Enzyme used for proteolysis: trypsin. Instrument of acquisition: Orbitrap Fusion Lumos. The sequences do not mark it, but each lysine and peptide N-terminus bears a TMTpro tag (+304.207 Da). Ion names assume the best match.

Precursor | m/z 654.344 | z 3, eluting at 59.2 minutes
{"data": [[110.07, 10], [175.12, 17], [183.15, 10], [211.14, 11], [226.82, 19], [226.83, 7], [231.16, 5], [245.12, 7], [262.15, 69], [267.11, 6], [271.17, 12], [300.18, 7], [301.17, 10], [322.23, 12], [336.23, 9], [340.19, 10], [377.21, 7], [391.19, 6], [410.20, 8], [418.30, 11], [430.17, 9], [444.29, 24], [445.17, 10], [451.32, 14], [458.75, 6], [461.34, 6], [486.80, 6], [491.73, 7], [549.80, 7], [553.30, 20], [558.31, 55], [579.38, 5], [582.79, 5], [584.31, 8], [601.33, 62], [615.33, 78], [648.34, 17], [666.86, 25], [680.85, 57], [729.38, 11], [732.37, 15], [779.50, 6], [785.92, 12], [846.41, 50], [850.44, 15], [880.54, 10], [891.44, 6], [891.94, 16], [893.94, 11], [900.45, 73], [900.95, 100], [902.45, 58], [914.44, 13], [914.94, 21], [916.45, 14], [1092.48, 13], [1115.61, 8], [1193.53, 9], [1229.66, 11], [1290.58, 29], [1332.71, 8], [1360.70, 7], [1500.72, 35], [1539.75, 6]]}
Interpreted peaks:
175.12 → y1
262.15 → y2
391.19 → y3
601.33 → y5
301.17 → y5^2
732.37 → y6
846.41 → y7
1092.48 → y9
1193.53 → y10
1290.58 → y11
1500.72 → y13
231.16 → b1^2
336.23 → b3^2
1115.61 → b7
558.31 → b7^2
1229.66 → b8
615.33 → b8^2
1360.70 → b9
680.85 → b9^2
729.38 → b10^2
785.92 → b11^2
850.44 → b12^2
245.12 → y2-NH3
584.31 → y5-NH3
271.17 → b2-NH3^2
549.80 → b7-NH3^2
1332.71 → a9
648.34 → parent-H2O^3
183.15 → int(PL-CO)
211.14 → int(PL)
340.19 → int(PIE)
445.17 → int(PTMD)
Top candidate: RPLPTMDNMPIESR (confidence 99%)
PTMs: only the fixed ones; Elemental formula: C77[13C]7H142N22[15N]2O25S2; Cleavages seen: 11 of 13; Observed mass: 1960.010 Da